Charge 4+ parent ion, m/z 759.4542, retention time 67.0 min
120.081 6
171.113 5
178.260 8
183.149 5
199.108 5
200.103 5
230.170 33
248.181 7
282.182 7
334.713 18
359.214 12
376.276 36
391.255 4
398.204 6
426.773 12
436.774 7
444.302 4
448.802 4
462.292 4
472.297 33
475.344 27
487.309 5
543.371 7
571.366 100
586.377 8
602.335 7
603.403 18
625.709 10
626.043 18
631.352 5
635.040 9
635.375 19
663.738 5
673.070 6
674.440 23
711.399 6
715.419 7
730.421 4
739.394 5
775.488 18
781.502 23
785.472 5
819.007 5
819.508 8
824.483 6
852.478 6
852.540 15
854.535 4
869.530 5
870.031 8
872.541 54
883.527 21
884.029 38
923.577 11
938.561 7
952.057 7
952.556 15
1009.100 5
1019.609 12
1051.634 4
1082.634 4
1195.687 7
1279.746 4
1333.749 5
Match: [TMT6plex]-ELVPIAAQLDK[TMT6plex]EHLFPTAQVK[TMT6plex]
Assignment confidence: 99%
Elemental formula: C132[13C]12H235N30[15N]3O37 | Mass error: +1.4 ppm | Backbone bonds with an ion: 18 of 20 | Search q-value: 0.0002 | From protein: Short-chain specific acyl-CoA dehydrogenase, mitochondrial (Acads, G3HI59) | Organism: Cricetulus griseus
Peak assignments:
120.081 6 Imm-F
171.113 5 internal PT-CO
178.260 8 n/a
183.149 5 n/a
199.108 5 internal PT
200.103 5 internal AQ
230.170 33 intact tag
248.181 7 n/a
282.182 7 internal PIA
334.713 18 n/a
359.214 12 b1+
376.276 36 y1+
391.255 4 n/a
398.204 6 internal PTAQ
426.773 12 n/a
436.774 7 y6++
444.302 4 a2+
448.802 4 n/a
462.292 4 n/a
472.297 33 b2+
475.344 27 y2+
487.309 5 internal K[TMT6plex]E
543.371 7 a3+
571.366 100 b3+
586.377 8 y3-NH3+
602.335 7 internal DK[TMT6plex]E
603.403 18 y3+
625.709 10 n/a
626.043 18 n/a
631.352 5 n/a
635.040 9 b13+++
635.375 19 y9++
663.738 5 n/a
673.070 6 n/a
674.440 23 y4+
711.399 6 n/a
715.419 7 internal LDK[TMT6plex]E
730.421 4 n/a
739.394 5 internal DK[TMT6plex]EH
775.488 18 y5+
781.502 23 b5+
785.472 5 n/a
819.007 5 b11++
819.508 8 b11++ 13C
824.483 6 n/a
852.478 6 n/a
852.540 15 b6+
854.535 4 y6-H2O+
869.530 5 y11-H2O++
870.031 8 y11-H2O++ 13C
872.541 54 y6+
883.527 21 b12++
884.029 38 b12++ 13C
923.577 11 b7+
938.561 7 n/a
952.057 7 b13++
952.556 15 b13++ 13C
1009.100 5 n/a
1019.609 12 y7+
1051.634 4 b8+
1082.634 4 n/a
1195.687 7 n/a
1279.746 4 b10+
1333.749 5 n/a

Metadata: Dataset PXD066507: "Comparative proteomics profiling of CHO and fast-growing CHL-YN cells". The sample originates from Cricetulus griseus. RIPA lysis, DTT/iodoacetamide, SP3 cleanup, on-bead trypsin digestion, TMT10plex labelling, pooling, basic reversed-phase fractionation into 24 fractions; nanoLC C18 90 min gradient, Orbitrap Fusion Lumos, data-dependent top-15 HCD MS2. The sample: tmt channels: CHO-K1-IgG cells, CHL-YN-IgG cells, lung tissue (triplicates); fraction: 12. Digestion was done with trypsin. Setup: Orbitrap Fusion Lumos, HCD.